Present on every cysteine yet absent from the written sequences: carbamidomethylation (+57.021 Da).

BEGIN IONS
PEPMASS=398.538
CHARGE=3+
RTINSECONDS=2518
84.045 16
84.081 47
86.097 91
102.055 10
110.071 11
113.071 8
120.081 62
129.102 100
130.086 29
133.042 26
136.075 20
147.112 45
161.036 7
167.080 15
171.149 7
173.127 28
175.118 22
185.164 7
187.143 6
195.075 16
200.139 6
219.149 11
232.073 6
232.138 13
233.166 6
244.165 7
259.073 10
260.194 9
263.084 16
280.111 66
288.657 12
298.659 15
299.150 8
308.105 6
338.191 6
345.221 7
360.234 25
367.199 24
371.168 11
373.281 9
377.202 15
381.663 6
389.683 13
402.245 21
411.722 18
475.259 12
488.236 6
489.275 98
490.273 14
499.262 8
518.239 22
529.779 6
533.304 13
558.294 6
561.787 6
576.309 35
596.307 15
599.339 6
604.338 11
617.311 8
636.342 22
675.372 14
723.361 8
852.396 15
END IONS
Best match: [Gln->pyro-Glu]-QM[Oxidation]IFVTDKGR
Conf.: near certain, 99%
Alternatives: none
PTMs: cyclisation to pyroglutamate on the N-terminus and oxidation on M2
Bond coverage: 8 of 9
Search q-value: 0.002
Protein match: Zymogen granule membrane protein 16 (Zg16, Q8K0C5)
Location: 107-116
Ion assignments: a1 at 84.045, imm. K-17 at 84.081, imm. L/I at 86.097, imm. F at 120.081, y1 at 175.118, b2-64 at 195.075, y2 at 232.138, b2 at 259.073, y5(2+) at 288.657, y6(2+) at 338.191, y3 at 360.234, parent-64(3+) at 377.202, y7(2+) at 411.722, y4 at 475.259, y5-18 at 558.294, y5 at 576.309, y6 at 675.372

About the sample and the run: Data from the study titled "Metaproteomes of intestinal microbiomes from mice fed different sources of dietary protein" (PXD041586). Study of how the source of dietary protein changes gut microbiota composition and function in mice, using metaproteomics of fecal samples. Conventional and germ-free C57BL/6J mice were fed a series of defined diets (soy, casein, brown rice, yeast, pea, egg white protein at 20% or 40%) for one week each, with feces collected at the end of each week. Conditions of this sample: strain: C57BL/6J; material: feces; treatment: 20% casein protein diet. The peptides come from proteins digested with trypsin. Instrument: Q Exactive HF, HCD.